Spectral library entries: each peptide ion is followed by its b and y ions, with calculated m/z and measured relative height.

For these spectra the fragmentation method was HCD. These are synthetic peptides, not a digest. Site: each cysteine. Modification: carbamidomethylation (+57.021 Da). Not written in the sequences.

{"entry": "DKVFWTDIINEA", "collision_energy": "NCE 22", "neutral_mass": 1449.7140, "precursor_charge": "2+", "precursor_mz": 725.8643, "peaks": [[1232.631, 41, "b10"], [1207.599, 2, "y10"], [1118.588, 100, "b9"], [1108.531, 7, "y9"], [1005.504, 60, "b8"], [961.463, 22, "y8"], [892.420, 15, "b7"], [777.393, 21, "b6"], [775.383, 19, "y7"], [681.340, 83, "b11++"], [676.345, 51, "b5"], [674.336, 8, "y6"], [616.819, 26, "b10++"], [559.798, 9, "b9++"], [559.309, 4, "y5"], [503.256, 6, "b8++"], [490.266, 42, "b4"], [446.225, 27, "y4"], [343.198, 18, "b3"], [333.140, 76, "y3"], [244.129, 11, "b2"], [219.098, 25, "y2"]]}

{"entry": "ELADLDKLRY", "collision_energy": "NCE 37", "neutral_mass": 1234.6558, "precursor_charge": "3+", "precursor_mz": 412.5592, "peaks": [[993.536, 2, "y8"], [922.499, 16, "y7"], [807.472, 25, "y6"], [694.388, 100, "y5"], [579.361, 65, "y4"], [497.272, 14, "y8++"], [461.753, 21, "y7++"], [451.266, 45, "y3"], [404.240, 22, "y6++"], [347.698, 11, "y5++"], [338.182, 14, "y2"], [290.184, 7, "y4++"], [182.081, 6, "y1"]]}

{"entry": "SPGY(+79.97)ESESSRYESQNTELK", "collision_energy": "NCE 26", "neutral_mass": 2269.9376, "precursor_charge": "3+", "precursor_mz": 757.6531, "peaks": [[1043.934, 100, "y17++"], [1015.423, 17, "y16++"], [1006.381, 13, "b17++"], [941.860, 2, "b16++"], [893.908, 50, "y15++"], [891.336, 2, "b15++"], [829.387, 26, "y14++"], [819.421, 9, "y7"], [785.871, 15, "y13++"], [726.769, 4, "b12++"], [721.350, 22, "y12++"], [677.833, 2, "y11++"], [634.318, 7, "y10++"], [614.186, 9, "b5"], [604.330, 4, "y5"], [485.143, 15, "b4"], [260.197, 20, "y2"], [242.114, 9, "b3"], [185.092, 22, "b2"], [147.113, 13, "y1"]]}

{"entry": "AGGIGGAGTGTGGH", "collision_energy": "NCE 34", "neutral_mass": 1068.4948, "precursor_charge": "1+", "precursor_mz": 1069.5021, "peaks": [[998.465, 11, "y13"], [941.444, 20, "y12"], [914.433, 3, "b13"], [884.422, 10, "y11"], [800.390, 3, "b11"], [771.338, 66, "y10"], [714.317, 37, "y9"], [657.295, 33, "y8"], [642.321, 5, "b9"], [586.258, 100, "y7"], [529.237, 52, "y6"], [428.189, 99, "y5"], [371.167, 66, "y4"], [356.193, 5, "b5"], [299.171, 3, "b4"], [270.120, 75, "y3"], [213.098, 48, "y2"], [186.087, 11, "b3"], [156.077, 97, "y1"], [129.066, 2, "b2"]]}

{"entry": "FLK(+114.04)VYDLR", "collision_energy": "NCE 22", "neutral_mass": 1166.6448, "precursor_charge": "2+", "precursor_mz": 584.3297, "peaks": [[907.500, 100, "y6"], [880.456, 32, "b6"], [665.362, 87, "y5"], [566.293, 70, "y4"], [510.795, 36, "y7++"], [503.298, 73, "b3"], [454.253, 68, "y6++"], [288.203, 91, "y2"], [261.160, 40, "b2"]]}

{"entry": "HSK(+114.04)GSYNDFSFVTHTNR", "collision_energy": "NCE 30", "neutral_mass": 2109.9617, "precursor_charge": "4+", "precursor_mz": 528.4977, "peaks": [[1108.553, 6, "y9"], [1003.423, 10, "b8"], [961.485, 24, "y8"], [874.453, 21, "y7"], [774.353, 17, "b6"], [727.385, 52, "y6"], [669.315, 38, "y11++"], [628.316, 100, "y5"], [612.294, 67, "y10++"], [611.290, 19, "b5"], [554.780, 61, "y9++"], [527.268, 47, "y4"], [524.258, 7, "b4"], [502.215, 14, "b8++"], [481.246, 68, "y8++"], [467.236, 7, "b3"], [437.730, 36, "y7++"], [413.179, 10, "b10+++"], [390.210, 36, "y3"], [387.680, 5, "b6++"], [364.196, 22, "y6++"], [314.662, 27, "y5++"], [289.162, 7, "y2"], [264.138, 13, "y4++"], [243.133, 13, "y6+++"], [225.098, 9, "b2"], [175.119, 14, "y1"]]}

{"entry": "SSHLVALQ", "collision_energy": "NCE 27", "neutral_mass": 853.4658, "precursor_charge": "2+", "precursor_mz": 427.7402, "peaks": [[708.404, 16, "b7"], [680.409, 4, "y6"], [595.320, 49, "b6"], [524.283, 18, "b5"], [425.214, 18, "b4"], [354.706, 2, "b7++"], [340.708, 7, "y6++"], [331.198, 2, "y3"], [312.130, 13, "b3"], [298.164, 2, "b6++"], [260.160, 13, "y2"], [147.076, 100, "y1"]]}

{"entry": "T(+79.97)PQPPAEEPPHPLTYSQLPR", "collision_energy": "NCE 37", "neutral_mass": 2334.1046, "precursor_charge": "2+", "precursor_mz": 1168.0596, "peaks": [[1928.986, 8, "y17"], [1831.934, 7, "y16"], [1534.801, 16, "y13"], [1405.759, 92, "y12"], [1308.706, 20, "y11"], [1211.653, 11, "y10"], [1074.594, 74, "y9"], [977.541, 6, "y8"], [964.997, 100, "y17++"], [916.471, 19, "y16++"], [867.944, 4, "y15++"], [864.457, 6, "y7"], [763.410, 8, "y6"], [703.383, 51, "y12++"], [606.330, 7, "y10++"], [600.346, 6, "y5"], [272.172, 12, "y2"], [175.119, 8, "y1"]]}

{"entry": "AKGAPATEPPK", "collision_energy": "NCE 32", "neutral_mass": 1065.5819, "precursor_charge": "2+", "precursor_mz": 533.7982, "peaks": [[867.457, 91, "y9"], [810.436, 7, "y8"], [739.398, 76, "y7"], [726.378, 12, "b8"], [498.280, 16, "y10++"], [470.261, 4, "y4"], [370.203, 5, "y7++"], [341.218, 100, "y3"], [328.198, 11, "b4"], [257.161, 7, "b3"], [244.166, 13, "y2"], [200.139, 19, "b2"], [147.113, 5, "y1"]]}

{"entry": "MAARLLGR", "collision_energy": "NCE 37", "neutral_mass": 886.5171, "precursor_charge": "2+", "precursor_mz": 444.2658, "peaks": [[756.484, 3, "y7"], [713.413, 25, "b7"], [656.391, 19, "b6"], [543.307, 19, "b5"], [458.309, 100, "y4"], [430.223, 46, "b4"], [378.746, 19, "y7++"], [345.224, 48, "y3"], [343.227, 19, "y6++"], [307.708, 7, "y5++"], [274.122, 16, "b3"], [232.140, 33, "y2"], [215.615, 3, "b4++"], [203.085, 80, "b2"], [175.119, 94, "y1"]]}

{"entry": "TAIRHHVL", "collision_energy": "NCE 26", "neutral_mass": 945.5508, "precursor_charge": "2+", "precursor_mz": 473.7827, "peaks": [[774.473, 7, "y6"], [716.395, 41, "b6"], [661.389, 6, "y5"], [579.336, 34, "b5"], [442.277, 7, "b4"], [423.259, 4, "y7++"], [408.235, 89, "b7++"], [387.740, 4, "y6++"], [368.229, 7, "y3"], [358.701, 100, "b6++"], [231.170, 11, "y2"], [173.092, 5, "b2"]]}

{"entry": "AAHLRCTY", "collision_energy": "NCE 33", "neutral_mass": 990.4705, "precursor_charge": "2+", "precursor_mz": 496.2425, "peaks": [[920.441, 3, "y7"], [849.404, 29, "y6"], [810.404, 2, "b7"], [712.345, 71, "y5"], [709.356, 1, "b6"], [599.261, 29, "y4"], [549.326, 3, "b5"], [460.724, 22, "y7++"], [425.205, 100, "y6++"], [405.706, 6, "b7++"], [355.182, 5, "b6++"], [283.129, 3, "y2"], [280.140, 20, "b3"], [275.166, 2, "b5++"], [182.081, 10, "y1"], [143.081, 4, "b2"]]}

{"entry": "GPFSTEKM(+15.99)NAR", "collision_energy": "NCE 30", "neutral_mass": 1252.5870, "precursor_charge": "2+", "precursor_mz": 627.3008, "peaks": [[1099.520, 55, "y9"], [952.452, 100, "y8"], [865.420, 50, "y7"], [764.372, 41, "y6"], [635.329, 43, "y5"], [619.272, 11, "b6"], [598.790, 24, "y10++"], [550.264, 26, "y9++"], [507.234, 25, "y4"], [476.729, 57, "y8++"], [389.182, 8, "b4"], [360.199, 10, "y3"], [302.150, 33, "b3"], [175.119, 29, "y1"], [155.081, 93, "b2"]]}